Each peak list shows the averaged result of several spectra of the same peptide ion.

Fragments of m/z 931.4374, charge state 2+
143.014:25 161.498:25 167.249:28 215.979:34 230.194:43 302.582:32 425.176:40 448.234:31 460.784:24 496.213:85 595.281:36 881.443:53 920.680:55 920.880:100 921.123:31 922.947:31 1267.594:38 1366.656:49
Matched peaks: 448.234 [y4+] | 881.443 [y8+] | 1267.594 [y11+] | 1366.656 [y12+] | 425.176 [b4+] | 496.213 [b5+] | 595.281 [b6+]
Best match: ASEHAVEEQPQAHTEAK - 0.90
Modified residues: none
Theoretical neutral mass: 1860.8602 Da
Order taken from the database: A1-H4, E7-Q9, P10-H13, T14-K17

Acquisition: The sample was taken from Escherichia coli. Fragmentation type: HCD.